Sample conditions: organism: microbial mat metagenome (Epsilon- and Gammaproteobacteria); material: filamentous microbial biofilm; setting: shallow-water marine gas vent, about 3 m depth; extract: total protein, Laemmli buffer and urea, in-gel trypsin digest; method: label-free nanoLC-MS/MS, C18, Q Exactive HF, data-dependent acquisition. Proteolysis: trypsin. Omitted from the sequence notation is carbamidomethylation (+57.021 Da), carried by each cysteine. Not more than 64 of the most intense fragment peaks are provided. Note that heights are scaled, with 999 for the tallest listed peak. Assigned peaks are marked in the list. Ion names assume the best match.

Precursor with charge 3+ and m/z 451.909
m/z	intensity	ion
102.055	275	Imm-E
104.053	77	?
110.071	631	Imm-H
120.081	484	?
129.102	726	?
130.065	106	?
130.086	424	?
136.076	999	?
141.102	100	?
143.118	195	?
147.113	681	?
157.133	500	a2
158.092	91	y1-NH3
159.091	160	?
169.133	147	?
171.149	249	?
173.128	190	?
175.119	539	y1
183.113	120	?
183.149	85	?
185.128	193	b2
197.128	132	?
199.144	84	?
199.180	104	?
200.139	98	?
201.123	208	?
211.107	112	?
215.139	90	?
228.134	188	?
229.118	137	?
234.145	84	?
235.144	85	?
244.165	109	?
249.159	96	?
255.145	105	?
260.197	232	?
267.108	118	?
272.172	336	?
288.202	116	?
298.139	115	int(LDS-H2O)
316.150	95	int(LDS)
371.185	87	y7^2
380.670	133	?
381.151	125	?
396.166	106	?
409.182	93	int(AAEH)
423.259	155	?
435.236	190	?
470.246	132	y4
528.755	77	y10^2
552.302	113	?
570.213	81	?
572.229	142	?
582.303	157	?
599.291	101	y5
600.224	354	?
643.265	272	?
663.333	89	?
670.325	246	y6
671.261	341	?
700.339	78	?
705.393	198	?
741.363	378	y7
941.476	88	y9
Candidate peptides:
1. ALLDSLAAEHSAR - high, 85%
2. ALIDSLAAEHSAR - very low, 10%
I/L variants: identical fragment masses.
Modifications: none
Molecular formula: C57H96N18O20
Measured neutral mass: 1352.705 Da